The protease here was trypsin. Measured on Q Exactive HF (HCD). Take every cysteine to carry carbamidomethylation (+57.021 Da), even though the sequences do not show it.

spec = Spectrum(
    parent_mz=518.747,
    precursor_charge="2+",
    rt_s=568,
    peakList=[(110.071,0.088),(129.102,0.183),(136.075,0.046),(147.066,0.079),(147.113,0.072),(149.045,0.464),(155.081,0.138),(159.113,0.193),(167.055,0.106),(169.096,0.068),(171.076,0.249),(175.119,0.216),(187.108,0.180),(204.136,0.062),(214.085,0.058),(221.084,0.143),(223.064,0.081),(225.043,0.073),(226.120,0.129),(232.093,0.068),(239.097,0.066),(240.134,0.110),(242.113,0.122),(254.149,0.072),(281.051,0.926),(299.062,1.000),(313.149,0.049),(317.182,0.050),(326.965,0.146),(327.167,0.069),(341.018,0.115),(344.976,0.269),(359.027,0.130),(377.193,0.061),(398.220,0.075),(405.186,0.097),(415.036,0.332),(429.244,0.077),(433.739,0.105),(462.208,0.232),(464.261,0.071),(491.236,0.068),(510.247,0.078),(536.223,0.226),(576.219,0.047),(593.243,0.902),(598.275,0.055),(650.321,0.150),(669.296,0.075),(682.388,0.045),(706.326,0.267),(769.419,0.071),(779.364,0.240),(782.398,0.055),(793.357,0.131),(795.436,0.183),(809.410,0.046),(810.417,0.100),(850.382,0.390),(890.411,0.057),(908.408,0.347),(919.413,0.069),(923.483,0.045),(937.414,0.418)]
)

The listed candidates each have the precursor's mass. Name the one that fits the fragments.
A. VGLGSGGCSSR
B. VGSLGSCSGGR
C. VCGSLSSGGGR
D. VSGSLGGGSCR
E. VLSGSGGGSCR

Option: D; peptide: VSGSLGGGSCR.

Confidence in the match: confident
Fragment annotation: 159.11 (a2); 169.10 (b2-H2O); 175.12 (y1); 187.11 (b2); 226.12 (b3-H2O); 232.09 (int(SGS)); 313.15 (b4-H2O); 536.22 (y5); 576.22 (y6-NH3); 593.24 (y6); 706.33 (y7); 793.36 (y8); 850.38 (y9); 937.41 (y10)
Likely interfering peptide: KEEGEAFAR (2+, m/z 518.76): 464.26 (y4); 650.32 (y6); 779.36 (y7); 908.41 (y8)